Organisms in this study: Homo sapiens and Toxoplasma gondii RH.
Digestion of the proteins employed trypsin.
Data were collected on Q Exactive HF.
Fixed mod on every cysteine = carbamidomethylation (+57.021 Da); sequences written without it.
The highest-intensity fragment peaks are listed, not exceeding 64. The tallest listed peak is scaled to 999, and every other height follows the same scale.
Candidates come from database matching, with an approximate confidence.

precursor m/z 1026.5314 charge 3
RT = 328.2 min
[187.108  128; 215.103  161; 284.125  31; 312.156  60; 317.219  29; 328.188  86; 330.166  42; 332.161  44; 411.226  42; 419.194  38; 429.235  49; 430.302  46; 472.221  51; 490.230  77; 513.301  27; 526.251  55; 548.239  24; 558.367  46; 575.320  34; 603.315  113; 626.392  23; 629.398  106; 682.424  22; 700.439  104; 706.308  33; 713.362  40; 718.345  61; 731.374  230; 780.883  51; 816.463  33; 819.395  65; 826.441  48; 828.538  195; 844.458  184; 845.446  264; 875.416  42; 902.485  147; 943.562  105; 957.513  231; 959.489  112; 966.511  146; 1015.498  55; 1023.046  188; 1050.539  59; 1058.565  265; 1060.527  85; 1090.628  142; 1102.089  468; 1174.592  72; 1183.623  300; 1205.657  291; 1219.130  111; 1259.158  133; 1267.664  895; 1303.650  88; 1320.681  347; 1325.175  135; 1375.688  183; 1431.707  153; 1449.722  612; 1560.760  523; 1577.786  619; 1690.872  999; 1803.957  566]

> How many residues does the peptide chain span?
The peptide has 28 residues.

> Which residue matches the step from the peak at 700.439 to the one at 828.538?
Gap 128.099: lysine (K), residue mass 128.095.

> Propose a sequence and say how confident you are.
DVLTDPAYSALQLLQEDDFDKAAQLAVK
Est. probability: 0.99

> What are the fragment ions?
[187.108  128 a(2); 215.103  161 b(2); 284.125  31 DPA internal; 312.156  60 LTD-H2O internal; 317.219  29 y(3); 328.188  86 b(3); 330.166  42 LTD internal; 332.161  44 PAY internal; 411.226  42 b(4)-H2O; 419.194  38 PAYS internal; 429.235  49 b(4); 430.302  46 y(4); 472.221  51 ?; 490.230  77 PAYSA internal; 513.301  27 ?; 526.251  55 b(5)-H2O; 548.239  24 ?; 558.367  46 y(5); 575.320  34 ?; 603.315  113 PAYSAL internal; 626.392  23 ?; 629.398  106 y(6); 682.424  22 ?; 700.439  104 y(7); 706.308  33 ?; 713.362  40 ?; 718.345  61 ?; 731.374  230 ?; 780.883  51 y(14)-NH3++; 816.463  33 ?; 819.395  65 ?; 826.441  48 ?; 828.538  195 y(8); 844.458  184 ?; 845.446  264 ?; 875.416  42 b(8); 902.485  147 y(16)++; 943.562  105 y(9); 957.513  231 y(17)-H2O++; 959.489  112 ?; 966.511  146 y(17)++; 1015.498  55 ?; 1023.046  188 y(18)++; 1050.539  59 ?; 1058.565  265 y(19)++; 1060.527  85 ?; 1090.628  142 y(10); 1102.089  468 y(20)++; 1174.592  72 ?; 1183.623  300 y(21)++; 1205.657  291 y(11); 1219.130  111 y(22)++; 1259.158  133 y(23)-NH3++; 1267.664  895 y(23)++; 1303.650  88 y(12)-NH3; 1320.681  347 y(12); 1325.175  135 y(24)++; 1375.688  183 y(25)++; 1431.707  153 y(13)-H2O; 1449.722  612 y(13); 1560.760  523 y(14)-NH3; 1577.786  619 y(14); 1690.872  999 y(15); 1803.957  566 y(16)]

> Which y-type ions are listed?
y3, y4, y5, y6, y7, y8, y9, y10, y11, y12, y13, y14, y15, y16, y17, y18, y19, y20, y21, y22, y23, y24 and y25.

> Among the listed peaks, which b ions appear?
b2, b3, b4 and b8.

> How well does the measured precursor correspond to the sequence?
The expected m/z is 1026.5274, making the error +3.9 ppm.